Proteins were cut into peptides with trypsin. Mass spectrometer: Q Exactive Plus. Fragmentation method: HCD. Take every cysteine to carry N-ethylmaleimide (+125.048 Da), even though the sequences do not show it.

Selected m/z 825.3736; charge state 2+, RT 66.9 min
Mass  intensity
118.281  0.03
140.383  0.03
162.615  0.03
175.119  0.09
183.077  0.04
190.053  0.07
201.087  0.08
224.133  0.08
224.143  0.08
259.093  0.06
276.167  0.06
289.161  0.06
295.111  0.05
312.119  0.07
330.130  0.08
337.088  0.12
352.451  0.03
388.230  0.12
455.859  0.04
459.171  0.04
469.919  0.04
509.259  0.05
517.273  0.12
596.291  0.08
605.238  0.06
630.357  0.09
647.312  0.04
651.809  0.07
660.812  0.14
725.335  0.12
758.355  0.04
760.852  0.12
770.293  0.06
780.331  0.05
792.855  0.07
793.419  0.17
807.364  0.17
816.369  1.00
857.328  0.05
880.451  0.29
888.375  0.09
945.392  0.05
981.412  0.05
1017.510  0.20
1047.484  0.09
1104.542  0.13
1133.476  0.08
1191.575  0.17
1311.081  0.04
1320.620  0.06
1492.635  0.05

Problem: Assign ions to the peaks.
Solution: 175.119 is y1 +R, 289.161 is y2 +N, 388.230 is y3 +V, 517.273 is y4 +E, 630.357 is y5 +L, 793.419 is y6 +Y, 880.451 is y7 +S, 1017.510 is y8 +H, 509.259 is y8(2+), 1104.542 is y9 +S, 1191.575 is y10 +S, 596.291 is y10(2+), 1320.620 is y11 +E, 660.812 is y11(2+), 725.335 is y12(2+) +E, 760.852 is y13(2+) +A, 201.087 is b2 +EA, 330.130 is b3 +E, 459.171 is b4 +E, 770.293 is b7 +SSH, 857.328 is b8 +S, 1133.476 is b10 +YL, 651.809 is y11-H2O(2+), 183.077 is b2-H2O, 312.119 is b3-H2O, 816.369 is precursor-H2O(2+), 259.093 is int. EE

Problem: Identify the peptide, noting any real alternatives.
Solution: EAEESSHSYLEVNR [confident]

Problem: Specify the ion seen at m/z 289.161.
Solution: m/z 289.161 is due to y2, that is, the last 2 residues (NR), charge 1+.

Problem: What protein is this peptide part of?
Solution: Tuberous sclerosis gene product-1 homolog (Tsc1, Q9U9A9), residues 427 to 440.